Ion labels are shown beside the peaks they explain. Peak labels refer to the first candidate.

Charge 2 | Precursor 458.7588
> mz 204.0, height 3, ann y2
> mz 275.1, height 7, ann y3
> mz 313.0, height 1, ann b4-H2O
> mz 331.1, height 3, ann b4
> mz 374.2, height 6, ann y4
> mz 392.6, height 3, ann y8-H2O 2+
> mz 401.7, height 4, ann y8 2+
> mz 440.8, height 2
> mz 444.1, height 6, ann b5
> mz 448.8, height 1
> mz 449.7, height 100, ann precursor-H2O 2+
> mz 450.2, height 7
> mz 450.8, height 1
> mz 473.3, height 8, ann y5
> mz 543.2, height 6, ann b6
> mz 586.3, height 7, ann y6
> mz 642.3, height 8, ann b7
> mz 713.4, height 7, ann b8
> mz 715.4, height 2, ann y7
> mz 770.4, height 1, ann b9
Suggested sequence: GGSEIVVAGK - 0.99
PTMs: none; Molecular formula: C39H69N11O14; Theoretical neutral mass: 915.5025 Da; Mass error: +0.5 ppm; Intensity explained: 94%; Bonds covered: 8 of 9; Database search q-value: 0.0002; Organism: Homo sapiens; Neutral mass: 915.503 Da

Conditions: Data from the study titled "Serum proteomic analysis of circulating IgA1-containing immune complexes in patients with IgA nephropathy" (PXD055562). organism=Homo sapiens. Experimental condition: material: blood serum; extract: monomeric IgA1 fraction. Proteolysis was carried out with trypsin. MS/MS acquired on LTQ Orbitrap Velos. MS2 resolution: low (0.5 m/z tolerance).